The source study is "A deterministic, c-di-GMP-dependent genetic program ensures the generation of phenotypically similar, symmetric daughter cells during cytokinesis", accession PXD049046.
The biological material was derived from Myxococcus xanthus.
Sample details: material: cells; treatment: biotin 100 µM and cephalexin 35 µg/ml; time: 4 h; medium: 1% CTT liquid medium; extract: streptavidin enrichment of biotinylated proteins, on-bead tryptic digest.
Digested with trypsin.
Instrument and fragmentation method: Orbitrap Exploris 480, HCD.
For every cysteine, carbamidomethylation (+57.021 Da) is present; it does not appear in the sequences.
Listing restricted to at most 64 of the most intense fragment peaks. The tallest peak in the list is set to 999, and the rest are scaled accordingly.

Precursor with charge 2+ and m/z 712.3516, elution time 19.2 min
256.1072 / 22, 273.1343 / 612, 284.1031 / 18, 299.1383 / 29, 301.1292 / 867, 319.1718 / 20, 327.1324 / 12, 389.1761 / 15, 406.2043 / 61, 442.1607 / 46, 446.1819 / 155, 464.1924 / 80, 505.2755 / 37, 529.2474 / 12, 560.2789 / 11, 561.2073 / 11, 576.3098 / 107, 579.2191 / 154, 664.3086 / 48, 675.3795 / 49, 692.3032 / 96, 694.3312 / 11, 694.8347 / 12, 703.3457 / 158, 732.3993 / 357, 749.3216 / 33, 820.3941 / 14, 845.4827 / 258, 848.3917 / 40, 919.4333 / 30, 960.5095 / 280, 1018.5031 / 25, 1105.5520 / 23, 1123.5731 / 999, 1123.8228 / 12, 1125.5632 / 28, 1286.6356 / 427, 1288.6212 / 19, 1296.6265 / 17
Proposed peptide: HYYDIGVAVSGSR
Probability correct: 99%
Modifications: none; Explained intensity: 96%; Bond coverage: 10 of 12; Stretches of unproven order: G11-R13
Fragment ions: y(3) +GSR = 319.1718; y(4) +S = 406.2043; y(5) +V = 505.2755; y(6) +A = 576.3098; y(7) +V = 675.3795; y(8) +G = 732.3993; y(9) +I = 845.4827; y(10) +D = 960.5095; y(11) +Y = 1123.5731; y(12) +Y = 1286.6356; b(2) +HY = 301.1292; b(3) +Y = 464.1924; b(4) +D = 579.2191; b(5) +I = 692.3032; b(6) +G = 749.3216; b(7) +V = 848.3917; b(8) +A = 919.4333; b(9) +V = 1018.5031; y(4)-17 = 389.1761; b(3)-18 = 446.1819; b(4)-18 = 561.2073; a(2) = 273.1343; a(5) = 664.3086; a(7) = 820.3941; precursor-18^2+ = 703.3457; YY-28 internal = 299.1383; YY internal = 327.1324; YYD internal = 442.1607